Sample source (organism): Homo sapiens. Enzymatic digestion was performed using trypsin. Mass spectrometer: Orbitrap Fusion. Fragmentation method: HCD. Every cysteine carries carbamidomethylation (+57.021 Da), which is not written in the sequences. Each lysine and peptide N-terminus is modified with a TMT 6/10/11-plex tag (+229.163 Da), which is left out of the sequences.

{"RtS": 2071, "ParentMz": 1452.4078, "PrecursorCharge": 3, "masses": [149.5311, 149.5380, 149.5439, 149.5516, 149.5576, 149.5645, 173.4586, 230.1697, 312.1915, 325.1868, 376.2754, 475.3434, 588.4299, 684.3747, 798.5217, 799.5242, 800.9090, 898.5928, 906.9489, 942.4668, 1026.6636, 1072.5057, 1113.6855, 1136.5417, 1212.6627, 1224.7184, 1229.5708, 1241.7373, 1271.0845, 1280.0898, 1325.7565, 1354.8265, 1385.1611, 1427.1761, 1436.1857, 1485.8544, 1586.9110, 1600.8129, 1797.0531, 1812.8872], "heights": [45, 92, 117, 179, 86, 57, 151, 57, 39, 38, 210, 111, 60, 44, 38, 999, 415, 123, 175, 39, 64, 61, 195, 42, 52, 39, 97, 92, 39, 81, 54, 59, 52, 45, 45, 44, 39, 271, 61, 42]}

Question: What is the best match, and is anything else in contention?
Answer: QTRPVQSWLCDPDAMEQGETPLTMLQSQVPNIVK [99%]

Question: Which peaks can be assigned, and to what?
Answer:
tag ion: 230.1697
int TPL: 312.1915
int PVQ: 325.1868
y1: 376.2754
y2: 475.3434
y3: 588.4299
int PLTMLQ: 684.3747
y5: 799.5242
b11^2: 800.9090
y6: 898.5928
b13^2: 906.9489
b14^2: 942.4668
y7: 1026.6636
b16^2: 1072.5057
y8: 1113.6855
b17^2: 1136.5417
b8: 1212.6627
y9-NH3: 1224.7184
b19^2: 1229.5708
y9: 1241.7373
b20-H2O^2: 1271.0845
b20^2: 1280.0898
b9: 1325.7565
y10: 1354.8265
b22^2: 1385.1611
b23-NH3^2: 1427.1761
y11: 1485.8544
y12: 1586.9110
b11: 1600.8129
y14: 1797.0531
b13: 1812.8872

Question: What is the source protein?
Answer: Cullin-associated NEDD8-dissociated protein 1 (CAND1, Q86VP6), residues 404 to 437.

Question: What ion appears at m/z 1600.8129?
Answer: The ion observed at m/z 1600.8129 is b11. It represents the first 11 residues (QTRPVQSWLCD), charge 1+.